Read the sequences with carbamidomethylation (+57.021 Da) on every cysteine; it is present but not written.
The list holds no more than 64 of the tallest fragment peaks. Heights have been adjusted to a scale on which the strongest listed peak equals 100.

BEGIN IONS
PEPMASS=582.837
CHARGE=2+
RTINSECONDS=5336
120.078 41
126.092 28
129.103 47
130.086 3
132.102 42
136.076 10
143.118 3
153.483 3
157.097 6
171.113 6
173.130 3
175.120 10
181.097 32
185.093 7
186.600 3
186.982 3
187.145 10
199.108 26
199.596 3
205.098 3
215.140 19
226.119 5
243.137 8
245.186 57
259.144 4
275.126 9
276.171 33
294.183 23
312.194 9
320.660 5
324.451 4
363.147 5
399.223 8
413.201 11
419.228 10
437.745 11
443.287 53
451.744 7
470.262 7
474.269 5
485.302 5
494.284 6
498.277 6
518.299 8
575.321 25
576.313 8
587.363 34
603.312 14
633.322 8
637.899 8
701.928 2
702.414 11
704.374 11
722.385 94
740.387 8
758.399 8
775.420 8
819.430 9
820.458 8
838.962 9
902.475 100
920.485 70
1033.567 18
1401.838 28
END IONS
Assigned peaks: 132.102: y1 +L, 245.186: y2 +L, 443.287: y4 +PT, 276.171: b2 +FK, 518.299: b4 +IE, 575.321: b5 +G, 722.385: b6 +F, 819.430: b7 +P, 920.485: b8 +T, 1033.567: b9 +L, 758.399: y7-18, 259.144: b2-17, 704.374: b6-18, 902.475: b8-18, 451.744: b8-18(2+), 171.113: int(PT-28), 181.097: int(PT-18), 187.145: int(TL-28), 199.108: int(PT), 205.098: int(GF), 215.140: int(TL), 294.183: int(PTL-18), 312.194: int(PTL), 120.078: F immonium
Likeliest peptide: FKIEGFPTLL
ID confidence: confident
Elemental formula: C58H89N11O14
Calculated mass: 1163.6590 Da
Backbone bonds with an ion: 7 of 9
Source protein: Thioredoxin-related protein, putative (PF3D7_1352500, Q8IDH5)
Organism: Plasmodium falciparum
Measured neutral mass: 1163.659 Da
Cleavage: one end was not made by the enzyme

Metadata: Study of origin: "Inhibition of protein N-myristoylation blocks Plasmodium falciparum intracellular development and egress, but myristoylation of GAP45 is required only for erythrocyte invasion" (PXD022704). The specimen is from Plasmodium falciparum 3D7. Experimental condition: strain: 3D7; material: schizont-stage parasites (saponin-lysed infected erythrocytes); treatment: vehicle (DMSO); time: 11 hours labelling, 34 to 45 hours post-invasion; medium: RPMI 1640 with Albumax II; extract: YnMyr-labelled proteins, neutravidin enriched. Digestion protease: trypsin. Instrument of acquisition: Q Exactive.